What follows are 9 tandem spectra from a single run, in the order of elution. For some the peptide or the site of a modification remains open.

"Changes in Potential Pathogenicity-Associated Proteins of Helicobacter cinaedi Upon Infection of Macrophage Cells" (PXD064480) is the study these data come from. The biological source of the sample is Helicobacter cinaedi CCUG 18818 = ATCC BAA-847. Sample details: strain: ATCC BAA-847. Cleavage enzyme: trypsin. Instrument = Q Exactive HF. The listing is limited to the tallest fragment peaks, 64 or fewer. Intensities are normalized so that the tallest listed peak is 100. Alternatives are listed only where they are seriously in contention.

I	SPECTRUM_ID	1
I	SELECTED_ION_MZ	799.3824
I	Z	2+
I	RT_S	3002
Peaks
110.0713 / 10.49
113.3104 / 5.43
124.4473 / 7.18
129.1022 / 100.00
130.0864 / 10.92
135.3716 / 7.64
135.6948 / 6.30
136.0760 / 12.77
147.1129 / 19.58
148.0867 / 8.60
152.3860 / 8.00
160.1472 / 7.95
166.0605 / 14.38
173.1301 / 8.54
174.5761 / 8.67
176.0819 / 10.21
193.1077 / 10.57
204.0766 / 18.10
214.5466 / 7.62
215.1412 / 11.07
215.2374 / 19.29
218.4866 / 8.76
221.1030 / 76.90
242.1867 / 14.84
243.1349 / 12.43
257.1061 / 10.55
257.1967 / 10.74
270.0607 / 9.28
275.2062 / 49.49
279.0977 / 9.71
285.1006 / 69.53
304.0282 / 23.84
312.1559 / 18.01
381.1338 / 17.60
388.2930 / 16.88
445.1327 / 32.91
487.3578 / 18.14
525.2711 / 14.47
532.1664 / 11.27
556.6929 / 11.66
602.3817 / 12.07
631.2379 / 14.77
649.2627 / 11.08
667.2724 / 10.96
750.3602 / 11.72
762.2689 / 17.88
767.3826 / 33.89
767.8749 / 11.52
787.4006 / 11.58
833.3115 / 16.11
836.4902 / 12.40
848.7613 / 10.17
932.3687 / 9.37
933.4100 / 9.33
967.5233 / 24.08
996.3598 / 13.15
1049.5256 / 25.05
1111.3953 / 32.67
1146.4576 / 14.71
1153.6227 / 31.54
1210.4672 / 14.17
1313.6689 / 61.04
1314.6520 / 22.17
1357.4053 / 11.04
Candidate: M(+15.99)HC(+57.02)SVMAYDVIKK
Conf.: confident
Mods: oxidation on M1 and carbamidomethylation on C3 | Molecular formula: C68H112N18O20S3 | Mass error: +2.5 ppm | Species: Helicobacter cinaedi
Interpreted peaks: immonium H (110.0713); y1-18 (129.1022); y1-17 (130.0864); immonium Y (136.0760); y1 (147.1129); b2-64 (221.1030); int(IK) (242.1867); a2 (257.1061); y2-18 (257.1967); y2 (275.2062); int(YD) (279.0977); b2 (285.1006); b3-64 (381.1338); y3 (388.2930); b3 (445.1327); y4 (487.3578); b4 (532.1664); y5 (602.3817); b5 (631.2379); b6 (762.2689); prec-64^2 (767.3826); b7 (833.3115); y7 (836.4902); b8-64 (932.3687); y8 (967.5233); b8 (996.3598); b9 (1111.3953); y10 (1153.6227); b10 (1210.4672); y11 (1313.6689)

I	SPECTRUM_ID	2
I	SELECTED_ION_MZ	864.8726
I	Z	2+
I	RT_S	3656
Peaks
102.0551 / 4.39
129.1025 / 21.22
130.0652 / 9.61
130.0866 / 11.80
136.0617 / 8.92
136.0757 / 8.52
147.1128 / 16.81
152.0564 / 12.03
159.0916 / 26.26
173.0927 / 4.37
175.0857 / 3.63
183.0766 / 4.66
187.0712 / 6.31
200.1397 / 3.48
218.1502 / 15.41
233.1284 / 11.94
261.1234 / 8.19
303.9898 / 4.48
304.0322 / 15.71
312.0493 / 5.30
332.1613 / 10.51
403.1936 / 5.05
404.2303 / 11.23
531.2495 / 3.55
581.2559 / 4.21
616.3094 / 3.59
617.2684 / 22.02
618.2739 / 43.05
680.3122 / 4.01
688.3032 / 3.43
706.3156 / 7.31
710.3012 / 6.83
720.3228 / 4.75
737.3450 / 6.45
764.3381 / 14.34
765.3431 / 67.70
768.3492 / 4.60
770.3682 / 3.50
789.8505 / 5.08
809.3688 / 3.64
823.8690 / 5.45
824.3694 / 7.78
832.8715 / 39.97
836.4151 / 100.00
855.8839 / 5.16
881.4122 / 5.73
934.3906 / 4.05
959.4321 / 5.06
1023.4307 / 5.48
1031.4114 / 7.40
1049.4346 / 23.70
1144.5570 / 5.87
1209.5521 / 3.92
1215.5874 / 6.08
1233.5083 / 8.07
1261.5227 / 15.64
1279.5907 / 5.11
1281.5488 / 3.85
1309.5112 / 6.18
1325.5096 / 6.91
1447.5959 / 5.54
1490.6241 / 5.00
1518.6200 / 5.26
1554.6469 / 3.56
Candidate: EAGEYRPMDM(+15.99)EWAK
Conf.: fairly confident
Mods: oxidation on M10 | Molecular formula: C74H109N19O25S2 | Mass error: +1.3 ppm | Species: Helicobacter cinaedi
Interpreted peaks: a1 (102.0551); y1-18 (129.1025); y1-17 (130.0866); immonium Y (136.0757); y1 (147.1128); immonium W (159.0916); a2 (173.0927); b2-18 (183.0766); y2-18 (200.1397); y2 (218.1502); y3 (404.2303); y9-18^2 (581.2559); y5-64 (616.3094); y5 (680.3122); b6-18 (688.3032); b6 (706.3156); prec-64^2 (832.8715); y8-64 (959.4321); y8 (1023.4307); b9-18 (1031.4114); b9 (1049.4346); b11-64 (1261.5227); b11 (1325.5096); b12-64 (1447.5959)

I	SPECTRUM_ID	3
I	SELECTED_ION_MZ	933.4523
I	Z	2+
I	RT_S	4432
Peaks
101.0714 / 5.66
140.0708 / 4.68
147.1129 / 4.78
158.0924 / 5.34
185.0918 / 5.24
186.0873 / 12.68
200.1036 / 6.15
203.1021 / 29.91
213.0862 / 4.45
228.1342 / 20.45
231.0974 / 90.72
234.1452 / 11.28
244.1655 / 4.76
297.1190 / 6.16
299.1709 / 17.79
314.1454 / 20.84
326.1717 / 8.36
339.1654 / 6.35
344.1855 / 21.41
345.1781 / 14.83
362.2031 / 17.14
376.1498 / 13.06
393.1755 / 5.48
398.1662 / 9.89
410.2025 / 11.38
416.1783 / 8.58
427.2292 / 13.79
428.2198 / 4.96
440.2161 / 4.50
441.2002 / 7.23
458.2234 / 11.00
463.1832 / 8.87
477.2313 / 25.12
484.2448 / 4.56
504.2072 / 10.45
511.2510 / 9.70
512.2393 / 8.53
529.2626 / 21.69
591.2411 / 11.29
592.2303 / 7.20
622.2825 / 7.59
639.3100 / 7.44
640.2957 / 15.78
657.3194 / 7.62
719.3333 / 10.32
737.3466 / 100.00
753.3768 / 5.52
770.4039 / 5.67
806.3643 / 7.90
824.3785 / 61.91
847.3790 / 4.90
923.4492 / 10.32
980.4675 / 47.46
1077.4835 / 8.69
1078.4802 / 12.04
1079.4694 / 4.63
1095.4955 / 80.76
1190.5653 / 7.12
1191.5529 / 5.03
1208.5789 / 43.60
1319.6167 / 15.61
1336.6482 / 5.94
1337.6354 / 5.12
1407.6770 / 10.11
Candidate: unknown

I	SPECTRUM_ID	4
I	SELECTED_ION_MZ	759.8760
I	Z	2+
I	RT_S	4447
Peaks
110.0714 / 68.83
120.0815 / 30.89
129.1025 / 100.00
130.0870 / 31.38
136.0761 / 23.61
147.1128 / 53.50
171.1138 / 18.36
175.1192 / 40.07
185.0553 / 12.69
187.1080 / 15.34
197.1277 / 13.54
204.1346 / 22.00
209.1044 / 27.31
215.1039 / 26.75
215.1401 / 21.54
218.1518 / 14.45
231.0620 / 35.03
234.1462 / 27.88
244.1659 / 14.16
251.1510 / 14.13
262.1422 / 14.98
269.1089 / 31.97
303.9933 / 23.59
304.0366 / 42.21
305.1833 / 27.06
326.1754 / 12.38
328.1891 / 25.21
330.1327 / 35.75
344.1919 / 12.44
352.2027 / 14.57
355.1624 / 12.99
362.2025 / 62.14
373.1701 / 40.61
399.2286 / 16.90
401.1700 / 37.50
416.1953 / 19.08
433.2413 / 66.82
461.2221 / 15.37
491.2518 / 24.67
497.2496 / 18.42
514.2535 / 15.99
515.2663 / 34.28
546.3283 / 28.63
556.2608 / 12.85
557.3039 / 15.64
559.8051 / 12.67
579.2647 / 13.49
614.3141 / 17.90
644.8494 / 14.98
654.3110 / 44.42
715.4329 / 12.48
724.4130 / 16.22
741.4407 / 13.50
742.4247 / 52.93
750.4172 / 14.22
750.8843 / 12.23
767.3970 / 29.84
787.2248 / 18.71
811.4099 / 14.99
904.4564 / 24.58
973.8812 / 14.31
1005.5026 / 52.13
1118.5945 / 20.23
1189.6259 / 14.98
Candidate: unknown

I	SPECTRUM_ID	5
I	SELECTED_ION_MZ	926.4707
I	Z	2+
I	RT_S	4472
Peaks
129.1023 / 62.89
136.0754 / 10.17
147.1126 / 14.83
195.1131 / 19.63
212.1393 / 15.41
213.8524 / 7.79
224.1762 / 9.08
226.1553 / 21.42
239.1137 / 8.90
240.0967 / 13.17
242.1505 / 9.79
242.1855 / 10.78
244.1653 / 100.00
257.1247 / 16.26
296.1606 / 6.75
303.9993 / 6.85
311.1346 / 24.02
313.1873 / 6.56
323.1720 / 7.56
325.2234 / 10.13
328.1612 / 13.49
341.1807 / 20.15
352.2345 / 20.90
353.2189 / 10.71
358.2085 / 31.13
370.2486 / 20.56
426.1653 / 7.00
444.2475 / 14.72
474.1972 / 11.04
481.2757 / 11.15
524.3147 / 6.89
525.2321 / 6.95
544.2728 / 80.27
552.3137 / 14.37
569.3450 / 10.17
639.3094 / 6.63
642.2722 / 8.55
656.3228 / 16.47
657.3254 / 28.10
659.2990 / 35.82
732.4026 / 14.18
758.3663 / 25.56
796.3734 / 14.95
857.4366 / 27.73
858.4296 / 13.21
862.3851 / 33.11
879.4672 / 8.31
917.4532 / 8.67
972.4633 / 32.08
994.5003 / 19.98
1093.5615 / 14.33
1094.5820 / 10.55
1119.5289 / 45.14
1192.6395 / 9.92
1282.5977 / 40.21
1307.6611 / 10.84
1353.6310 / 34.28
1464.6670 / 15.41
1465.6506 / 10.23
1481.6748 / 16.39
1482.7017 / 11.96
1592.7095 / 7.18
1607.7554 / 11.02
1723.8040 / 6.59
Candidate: no confident match

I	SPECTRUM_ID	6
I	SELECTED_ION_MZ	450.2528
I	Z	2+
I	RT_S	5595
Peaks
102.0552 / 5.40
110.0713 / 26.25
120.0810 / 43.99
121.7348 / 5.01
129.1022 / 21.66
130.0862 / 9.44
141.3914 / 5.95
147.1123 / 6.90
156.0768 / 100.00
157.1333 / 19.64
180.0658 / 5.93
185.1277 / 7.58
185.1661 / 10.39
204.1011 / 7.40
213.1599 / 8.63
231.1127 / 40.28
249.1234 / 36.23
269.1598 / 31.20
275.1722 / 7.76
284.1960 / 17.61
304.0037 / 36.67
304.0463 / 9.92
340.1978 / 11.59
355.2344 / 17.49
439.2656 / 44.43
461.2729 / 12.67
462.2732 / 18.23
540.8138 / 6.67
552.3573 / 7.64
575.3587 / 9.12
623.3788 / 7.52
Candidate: KFYKEGK
Conf.: tentative
Interpreted peaks: immonium E (102.0552); immonium F (120.0810); y1-18 (129.1022); y1-17 (130.0862); y1 (147.1123); y4 (461.2729)

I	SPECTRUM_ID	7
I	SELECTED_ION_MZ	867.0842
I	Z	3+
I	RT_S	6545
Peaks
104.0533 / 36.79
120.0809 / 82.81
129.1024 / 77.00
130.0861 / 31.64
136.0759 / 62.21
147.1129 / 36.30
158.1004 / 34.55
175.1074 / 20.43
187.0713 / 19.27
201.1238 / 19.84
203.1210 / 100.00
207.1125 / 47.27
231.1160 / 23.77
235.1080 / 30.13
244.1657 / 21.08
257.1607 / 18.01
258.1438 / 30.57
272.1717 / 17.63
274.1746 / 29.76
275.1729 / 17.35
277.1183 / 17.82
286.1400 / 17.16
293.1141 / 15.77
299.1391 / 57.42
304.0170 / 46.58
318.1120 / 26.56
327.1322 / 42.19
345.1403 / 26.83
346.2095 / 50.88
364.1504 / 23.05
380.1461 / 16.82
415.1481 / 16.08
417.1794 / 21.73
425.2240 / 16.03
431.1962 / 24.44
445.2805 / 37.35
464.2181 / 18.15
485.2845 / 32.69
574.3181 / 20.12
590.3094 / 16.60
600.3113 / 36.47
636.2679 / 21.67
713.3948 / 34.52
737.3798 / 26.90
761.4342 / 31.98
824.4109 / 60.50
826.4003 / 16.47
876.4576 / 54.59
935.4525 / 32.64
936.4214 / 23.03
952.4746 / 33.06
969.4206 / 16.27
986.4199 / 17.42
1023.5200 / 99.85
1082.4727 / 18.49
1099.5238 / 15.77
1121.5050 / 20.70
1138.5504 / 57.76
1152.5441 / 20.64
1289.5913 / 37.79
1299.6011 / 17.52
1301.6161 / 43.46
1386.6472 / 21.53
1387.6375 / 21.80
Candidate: no peptide assigned

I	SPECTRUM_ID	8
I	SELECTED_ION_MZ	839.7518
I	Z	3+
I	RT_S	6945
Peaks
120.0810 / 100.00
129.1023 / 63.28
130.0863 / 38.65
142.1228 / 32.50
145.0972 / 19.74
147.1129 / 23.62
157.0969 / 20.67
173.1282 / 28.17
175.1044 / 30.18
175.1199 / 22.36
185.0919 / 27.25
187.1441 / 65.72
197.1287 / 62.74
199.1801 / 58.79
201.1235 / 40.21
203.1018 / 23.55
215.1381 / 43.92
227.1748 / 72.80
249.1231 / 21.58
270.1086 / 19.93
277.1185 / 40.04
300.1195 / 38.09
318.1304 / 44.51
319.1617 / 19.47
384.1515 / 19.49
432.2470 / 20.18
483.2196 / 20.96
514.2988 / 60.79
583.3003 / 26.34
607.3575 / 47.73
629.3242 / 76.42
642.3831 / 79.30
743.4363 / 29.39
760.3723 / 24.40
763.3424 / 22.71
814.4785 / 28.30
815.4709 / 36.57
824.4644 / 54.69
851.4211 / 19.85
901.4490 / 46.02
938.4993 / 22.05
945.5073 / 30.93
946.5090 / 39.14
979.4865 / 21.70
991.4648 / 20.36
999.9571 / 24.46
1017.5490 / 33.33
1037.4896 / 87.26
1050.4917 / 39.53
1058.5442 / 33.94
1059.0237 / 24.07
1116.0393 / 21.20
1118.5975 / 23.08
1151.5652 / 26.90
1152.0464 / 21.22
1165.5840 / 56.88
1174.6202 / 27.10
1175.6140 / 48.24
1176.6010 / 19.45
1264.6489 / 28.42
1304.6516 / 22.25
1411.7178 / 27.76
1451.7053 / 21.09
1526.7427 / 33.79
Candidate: no confident match

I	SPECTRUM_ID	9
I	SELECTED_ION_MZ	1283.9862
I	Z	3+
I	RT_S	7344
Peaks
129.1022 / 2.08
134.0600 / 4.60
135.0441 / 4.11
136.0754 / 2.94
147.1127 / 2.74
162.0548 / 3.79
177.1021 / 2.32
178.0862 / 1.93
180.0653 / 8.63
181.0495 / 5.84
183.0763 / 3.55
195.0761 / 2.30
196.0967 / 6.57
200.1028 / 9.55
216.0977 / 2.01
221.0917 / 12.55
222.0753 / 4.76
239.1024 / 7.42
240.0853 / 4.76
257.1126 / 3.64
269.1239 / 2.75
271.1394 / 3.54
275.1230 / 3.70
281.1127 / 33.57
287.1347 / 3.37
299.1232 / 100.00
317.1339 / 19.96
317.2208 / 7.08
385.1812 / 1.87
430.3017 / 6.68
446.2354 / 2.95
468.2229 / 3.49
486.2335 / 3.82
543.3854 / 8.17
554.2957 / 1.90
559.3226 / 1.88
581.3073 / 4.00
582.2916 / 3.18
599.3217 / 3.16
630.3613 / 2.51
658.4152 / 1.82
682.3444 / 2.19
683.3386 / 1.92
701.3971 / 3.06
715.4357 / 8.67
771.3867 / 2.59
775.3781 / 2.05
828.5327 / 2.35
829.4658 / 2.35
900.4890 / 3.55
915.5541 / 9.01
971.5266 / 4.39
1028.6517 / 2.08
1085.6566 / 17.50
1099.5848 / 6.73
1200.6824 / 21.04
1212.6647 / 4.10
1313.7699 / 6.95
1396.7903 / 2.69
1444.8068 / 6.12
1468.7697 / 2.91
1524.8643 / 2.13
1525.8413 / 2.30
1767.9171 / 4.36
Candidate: none found